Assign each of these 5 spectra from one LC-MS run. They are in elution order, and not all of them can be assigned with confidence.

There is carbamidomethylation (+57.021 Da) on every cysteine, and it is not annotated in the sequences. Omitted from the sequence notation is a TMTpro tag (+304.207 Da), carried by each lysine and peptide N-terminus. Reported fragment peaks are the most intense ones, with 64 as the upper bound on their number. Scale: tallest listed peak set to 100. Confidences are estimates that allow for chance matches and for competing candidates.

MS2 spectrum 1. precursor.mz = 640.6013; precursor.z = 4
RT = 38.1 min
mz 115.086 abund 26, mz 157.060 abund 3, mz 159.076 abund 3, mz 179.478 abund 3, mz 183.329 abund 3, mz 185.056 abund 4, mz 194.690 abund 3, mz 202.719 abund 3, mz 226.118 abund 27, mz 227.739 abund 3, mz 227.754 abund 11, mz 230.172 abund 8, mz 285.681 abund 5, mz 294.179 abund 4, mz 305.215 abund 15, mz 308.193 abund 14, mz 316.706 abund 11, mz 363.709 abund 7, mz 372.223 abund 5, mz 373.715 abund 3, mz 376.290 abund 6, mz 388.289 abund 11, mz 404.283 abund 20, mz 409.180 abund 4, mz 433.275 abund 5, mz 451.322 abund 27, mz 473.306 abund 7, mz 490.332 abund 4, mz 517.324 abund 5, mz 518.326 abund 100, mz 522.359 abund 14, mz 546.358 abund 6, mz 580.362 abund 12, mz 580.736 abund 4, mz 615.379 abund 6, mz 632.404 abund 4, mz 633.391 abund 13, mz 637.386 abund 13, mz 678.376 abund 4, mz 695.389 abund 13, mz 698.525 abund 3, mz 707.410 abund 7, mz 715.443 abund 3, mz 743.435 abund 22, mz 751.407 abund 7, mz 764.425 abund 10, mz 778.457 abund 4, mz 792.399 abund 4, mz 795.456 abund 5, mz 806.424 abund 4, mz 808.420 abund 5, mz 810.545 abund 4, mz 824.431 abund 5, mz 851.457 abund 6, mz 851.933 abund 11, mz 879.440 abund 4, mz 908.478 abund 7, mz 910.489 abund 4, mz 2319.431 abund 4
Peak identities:
ion	m/z
internal PQ	226.118
cleaved tag	305.215
a1	376.290
b1	404.283
y1	451.322
a2	490.332
b2	518.326
y2	580.362
b3	615.379
y3	695.389
a4	715.443
b4	743.435
y4-18	806.424
y8(2+)	808.420
y4	824.431
y9(2+)	851.933
y10(2+)	908.478
Best hit: VNPQISDEKDEDEK picked at isotope +1, very strong

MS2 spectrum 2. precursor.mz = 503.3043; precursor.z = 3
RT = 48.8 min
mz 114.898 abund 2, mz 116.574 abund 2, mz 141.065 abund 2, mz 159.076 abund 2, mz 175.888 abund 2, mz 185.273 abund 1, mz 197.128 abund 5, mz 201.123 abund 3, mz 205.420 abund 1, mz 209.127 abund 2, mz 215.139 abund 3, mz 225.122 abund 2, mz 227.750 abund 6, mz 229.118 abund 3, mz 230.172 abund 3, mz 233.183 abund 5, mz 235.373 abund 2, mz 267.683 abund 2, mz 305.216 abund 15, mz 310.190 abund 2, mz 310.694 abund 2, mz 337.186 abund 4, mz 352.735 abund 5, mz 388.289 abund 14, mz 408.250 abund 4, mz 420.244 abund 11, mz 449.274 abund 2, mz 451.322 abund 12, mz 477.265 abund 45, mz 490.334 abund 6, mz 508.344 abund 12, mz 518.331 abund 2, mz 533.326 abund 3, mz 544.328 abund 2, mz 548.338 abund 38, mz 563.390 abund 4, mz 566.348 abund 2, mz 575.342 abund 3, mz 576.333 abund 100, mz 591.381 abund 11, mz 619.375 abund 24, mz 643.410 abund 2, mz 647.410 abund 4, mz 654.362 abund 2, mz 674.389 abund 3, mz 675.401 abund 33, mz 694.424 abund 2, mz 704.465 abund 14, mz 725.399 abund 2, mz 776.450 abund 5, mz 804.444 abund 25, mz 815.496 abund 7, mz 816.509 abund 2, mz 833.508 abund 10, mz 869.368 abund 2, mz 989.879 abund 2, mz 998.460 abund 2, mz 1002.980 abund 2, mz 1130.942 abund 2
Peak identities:
ion	m/z
internal T[Dehydrated]G	141.065
internal IT[Dehydrated]	197.128
internal VE-28	201.123
internal VE	229.118
cleaved tag	305.216
y4(2+)	352.735
y5-18(2+)	408.250
b1	420.244
a2	449.274
y1	451.322
b2	477.265
y2-18	490.334
y2	508.344
a3	548.338
b3	576.333
y3	591.381
a4	647.410
b4	675.401
y4	704.465
a5	776.450
b5	804.444
y5-18	815.496
y5	833.508
Best hit: DGVVEIT[Dehydrated]GK, strong

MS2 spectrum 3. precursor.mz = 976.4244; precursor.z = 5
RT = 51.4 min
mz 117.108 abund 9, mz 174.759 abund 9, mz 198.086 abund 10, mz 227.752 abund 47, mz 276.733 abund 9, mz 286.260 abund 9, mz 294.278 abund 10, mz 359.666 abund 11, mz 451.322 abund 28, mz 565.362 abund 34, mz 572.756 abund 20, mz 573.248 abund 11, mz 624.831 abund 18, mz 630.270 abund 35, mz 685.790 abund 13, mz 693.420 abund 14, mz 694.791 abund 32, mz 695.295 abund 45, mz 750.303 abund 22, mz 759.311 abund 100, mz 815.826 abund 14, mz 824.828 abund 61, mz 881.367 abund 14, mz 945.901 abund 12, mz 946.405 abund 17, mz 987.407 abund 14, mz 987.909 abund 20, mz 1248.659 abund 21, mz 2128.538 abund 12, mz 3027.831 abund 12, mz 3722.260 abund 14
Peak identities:
ion	m/z
y1	451.322
y2	565.362
b7(2+)	572.756
y8(2+)	624.831
b8(2+)	630.270
b9-18(2+)	685.790
y3	693.420
b9(2+)	694.791
b9(2+) iso1	695.295
b10-18(2+)	750.303
b10(2+)	759.311
b11-18(2+)	815.826
b11(2+)	824.828
b12(2+)	881.367
b13(2+)	945.901
b13(2+) iso1	946.405
b14-18(2+)	987.407
b14-18(2+) iso1	987.909
y8	1248.659
Best hit: DLHDDDEDEEMLETADGESMNTEESNQGSTPSDQQQNK picked at isotope +1, moderate

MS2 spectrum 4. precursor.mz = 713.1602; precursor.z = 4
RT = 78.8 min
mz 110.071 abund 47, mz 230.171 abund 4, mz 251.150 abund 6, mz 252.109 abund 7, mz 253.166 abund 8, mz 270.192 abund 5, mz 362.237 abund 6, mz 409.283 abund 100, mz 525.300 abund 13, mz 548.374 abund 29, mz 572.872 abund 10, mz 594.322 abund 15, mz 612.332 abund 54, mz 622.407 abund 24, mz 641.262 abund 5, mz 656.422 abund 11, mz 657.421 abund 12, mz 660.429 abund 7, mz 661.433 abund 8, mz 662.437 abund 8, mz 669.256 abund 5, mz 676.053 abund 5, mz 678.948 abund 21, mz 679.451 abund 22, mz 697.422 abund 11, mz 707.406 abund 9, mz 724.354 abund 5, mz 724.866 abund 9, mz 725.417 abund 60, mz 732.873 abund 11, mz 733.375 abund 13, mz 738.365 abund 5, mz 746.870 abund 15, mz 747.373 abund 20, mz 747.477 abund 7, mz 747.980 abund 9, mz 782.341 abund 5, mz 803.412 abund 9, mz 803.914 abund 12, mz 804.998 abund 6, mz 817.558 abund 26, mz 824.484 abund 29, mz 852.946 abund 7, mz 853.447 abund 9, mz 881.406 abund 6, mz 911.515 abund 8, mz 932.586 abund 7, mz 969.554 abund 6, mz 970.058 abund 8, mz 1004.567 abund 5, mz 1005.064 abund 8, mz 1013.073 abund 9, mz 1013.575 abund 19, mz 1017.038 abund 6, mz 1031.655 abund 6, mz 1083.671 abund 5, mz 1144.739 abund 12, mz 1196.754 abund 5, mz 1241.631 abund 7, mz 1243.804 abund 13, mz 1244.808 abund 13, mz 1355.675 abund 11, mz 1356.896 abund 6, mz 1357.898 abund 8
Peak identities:
ion	m/z
immonium H	110.071
internal HL	251.150
internal NH	252.109
internal LR	270.192
b1	362.237
y4(2+)	409.283
b2	525.300
y2	548.374
y7(2+)	572.872
b3-18	594.322
b3	612.332
y8(2+)	622.407
y9(2+)	678.948
y9(2+) iso1	679.451
a4	697.422
b4-18	707.406
b4	725.417
b12-17(2+)	738.365
b12(2+)	746.870
b12(2+) iso1	747.373
y10(2+)	747.477
y10(2+) iso1	747.980
b13(2+)	803.412
b13(2+) iso1	803.914
y4	817.558
b5	824.484
b14(2+)	852.946
b14(2+) iso1	853.447
b6	911.515
y5	932.586
y15(2+)	969.554
y15(2+) iso1	970.058
y16-17(2+)	1004.567
y16-17(2+) iso1	1005.064
y16(2+)	1013.073
y16(2+) iso1	1013.575
y6	1031.655
y7	1144.739
b10	1241.631
y8	1243.804
y8 iso1	1244.808
b11	1355.675
y9	1356.896
y9 iso1	1357.898
Best hit: GYSLVSGGTDNHLVLVDLRPK picked at isotope +1, strong

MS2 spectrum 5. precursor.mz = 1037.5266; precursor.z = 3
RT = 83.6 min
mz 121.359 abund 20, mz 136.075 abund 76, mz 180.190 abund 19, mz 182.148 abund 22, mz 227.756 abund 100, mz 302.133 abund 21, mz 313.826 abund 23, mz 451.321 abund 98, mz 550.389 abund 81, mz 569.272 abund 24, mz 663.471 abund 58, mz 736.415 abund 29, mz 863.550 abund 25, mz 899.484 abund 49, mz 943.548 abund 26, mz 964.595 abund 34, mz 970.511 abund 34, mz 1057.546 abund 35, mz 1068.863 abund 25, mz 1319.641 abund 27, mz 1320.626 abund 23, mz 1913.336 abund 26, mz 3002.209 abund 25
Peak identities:
ion	m/z
immonium Y	136.075
internal TAE	302.133
y1	451.321
y2	550.389
y3	663.471
b5	736.415
y5	863.550
b6	899.484
y6	964.595
b7	970.511
b8	1057.546
b10	1319.641
Best hit: SLSSGYASFDYEDAGYQTAELVK picked at isotope +1, strong

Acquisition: The sample under study is from Homo sapiens. Sample conditions: material: cells. Enzymatic digestion was performed using trypsin. The peptide ions were fragmented by HCD.